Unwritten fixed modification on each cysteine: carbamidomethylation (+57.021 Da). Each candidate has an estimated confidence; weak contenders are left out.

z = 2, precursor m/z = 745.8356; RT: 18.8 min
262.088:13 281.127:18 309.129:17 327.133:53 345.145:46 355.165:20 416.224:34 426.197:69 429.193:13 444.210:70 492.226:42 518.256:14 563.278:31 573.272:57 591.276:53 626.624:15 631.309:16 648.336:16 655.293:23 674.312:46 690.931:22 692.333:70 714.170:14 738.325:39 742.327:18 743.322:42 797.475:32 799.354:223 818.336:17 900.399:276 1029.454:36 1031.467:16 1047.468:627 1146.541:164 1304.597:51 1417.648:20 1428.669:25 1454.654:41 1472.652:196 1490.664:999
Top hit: ADGTVFTGSYEDTK [near certain]
Modifications: none | Calculated mass: 1489.6573 Da | Error: -0.4 ppm | Intensity explained: 81% | Observed mass: 1489.657 Da | Stretches of unproven order: A1-D2, G3-T4, E11-K14
Interpreted peaks:
m/z 492.226: y4
m/z 655.293: y5
m/z 742.327: y6
m/z 799.354: y7
m/z 900.399: y8
m/z 1047.468: y9
m/z 1146.541: y10
m/z 1304.597: y12
m/z 345.145: b4
m/z 444.210: b5
m/z 591.276: b6
m/z 692.333: b7
m/z 1029.454: y9-H2O
m/z 327.133: b4-H2O
m/z 426.197: b5-H2O
m/z 573.272: b6-H2O
m/z 674.312: b7-H2O
m/z 1490.664: precursor

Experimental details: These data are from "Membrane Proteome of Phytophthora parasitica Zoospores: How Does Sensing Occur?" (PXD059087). Species of origin: Phytophthora nicotianae. Sample details: material: zoospore cell body membrane fraction; time: zoospore stage; medium: V8 liquid medium, then 2% water agar for 7 days, zoospores released in water; extract: membrane-enriched (Mem-PER), SDS-PAGE gel band in-gel tryptic digest. Enzymatic digestion was performed using trypsin. Spectra from timsTOF Pro.